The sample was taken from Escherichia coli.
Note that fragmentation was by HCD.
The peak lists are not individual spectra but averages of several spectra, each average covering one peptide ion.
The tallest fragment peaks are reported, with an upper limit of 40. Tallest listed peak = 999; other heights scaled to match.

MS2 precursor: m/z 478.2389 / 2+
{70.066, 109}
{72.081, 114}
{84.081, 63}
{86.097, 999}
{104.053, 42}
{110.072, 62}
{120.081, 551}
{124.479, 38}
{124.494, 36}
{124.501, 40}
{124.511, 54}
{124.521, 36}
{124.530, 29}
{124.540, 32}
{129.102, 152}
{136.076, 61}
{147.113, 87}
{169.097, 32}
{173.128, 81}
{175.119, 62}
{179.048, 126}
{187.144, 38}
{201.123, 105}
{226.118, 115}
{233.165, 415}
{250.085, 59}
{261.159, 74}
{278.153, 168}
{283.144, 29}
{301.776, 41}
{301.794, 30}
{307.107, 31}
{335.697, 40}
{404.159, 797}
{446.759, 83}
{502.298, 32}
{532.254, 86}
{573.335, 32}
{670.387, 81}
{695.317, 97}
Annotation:
y1 +C[+57.0215]: 179.048
y2 +A: 250.085
y3 +G: 307.107
y4 +P: 404.159
y5 +K: 532.254
y6 +Y: 695.317
b2 +LF: 261.159
a2: 233.165
internal PGA: 226.118
Imm-P: 70.066
Imm-K-NH3: 84.081
Imm-L/I: 86.097
Imm-F: 120.081
Imm-Y: 136.076
Candidates:
  LFYKPGAC[+57.0215], 0.99
PTMs: carbamidomethylation on C8 | Formula: C45H66N10O11S | Calculated monoisotopic mass: 954.4633 Da | From protein: Glutathione S-transferase GstA (gstA, P0A9D2) | Residues: 3-10